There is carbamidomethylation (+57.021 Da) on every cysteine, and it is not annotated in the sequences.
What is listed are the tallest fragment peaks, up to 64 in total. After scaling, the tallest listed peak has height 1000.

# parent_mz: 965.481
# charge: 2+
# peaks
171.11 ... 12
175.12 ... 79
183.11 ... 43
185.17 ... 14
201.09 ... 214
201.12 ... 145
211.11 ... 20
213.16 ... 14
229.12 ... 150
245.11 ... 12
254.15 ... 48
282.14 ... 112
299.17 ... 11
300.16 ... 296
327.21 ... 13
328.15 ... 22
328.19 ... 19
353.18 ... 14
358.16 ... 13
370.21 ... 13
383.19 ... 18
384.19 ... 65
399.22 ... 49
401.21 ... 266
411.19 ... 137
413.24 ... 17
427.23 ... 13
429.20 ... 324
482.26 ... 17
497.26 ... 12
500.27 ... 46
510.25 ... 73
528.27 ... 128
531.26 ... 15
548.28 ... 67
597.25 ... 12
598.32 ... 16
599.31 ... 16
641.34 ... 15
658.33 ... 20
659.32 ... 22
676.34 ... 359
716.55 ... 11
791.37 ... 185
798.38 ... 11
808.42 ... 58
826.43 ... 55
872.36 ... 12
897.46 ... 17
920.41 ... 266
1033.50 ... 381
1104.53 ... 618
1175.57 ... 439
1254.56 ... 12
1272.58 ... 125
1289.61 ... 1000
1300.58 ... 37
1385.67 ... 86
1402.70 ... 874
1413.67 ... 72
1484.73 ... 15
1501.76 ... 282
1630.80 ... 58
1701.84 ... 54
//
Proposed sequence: EVAEVINAALEDQFPER
Confidence: confident, 99%
Could also be: none
Theoretical neutral mass: 1928.9480 Da
Explained intensity: 94%
Bonds covered: 14 of 16
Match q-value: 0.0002
Source protein: ornithine decarboxylase (LOC113494295, A0A7E5VJA7)
Precursor neutral mass: 1928.947 Da
Labelled peaks:
171.11 → int VA
175.12 → y1
185.17 → int VI-CO
201.09 → int AE
201.12 → a2
211.11 → b2-H2O
213.16 → int VI
229.12 → b2
282.14 → b3-H2O
299.17 → int INA
300.16 → b3
358.16 → int LED
370.21 → int INAA
384.19 → y3-NH3
399.22 → int VAEV
401.21 → y3
411.19 → b4-H2O
413.24 → int AEVI
429.20 → b4
500.27 → a5
510.25 → b5-H2O
528.27 → b5
531.26 → y4-NH3
548.28 → y4
658.33 → y5-H2O
659.32 → y5-NH3
676.34 → y5
791.37 → y6
808.42 → b8-H2O
826.43 → b8
897.46 → b9
920.41 → y7
1033.50 → y8
1104.53 → y9
1175.57 → y10
1272.58 → y11-NH3
1289.61 → y11
1385.67 → y12-NH3
1402.70 → y12
1484.73 → y13-NH3
1501.76 → y13
1630.80 → y14
1701.84 → y15

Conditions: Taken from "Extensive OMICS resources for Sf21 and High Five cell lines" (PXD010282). The study covers Spodoptera frugiperda and Trichoplusia ni. Experimental condition: strain: High Five; material: cells; extract: tryptic peptides, high pH reversed-phase prefractionated; method: MaxQuant Andromeda peak list, HCD FTMS. Enzymatic digestion was performed using trypsin. The peak lists were processed by MaxQuant, which moves fragments of known charge to their 1+ m/z.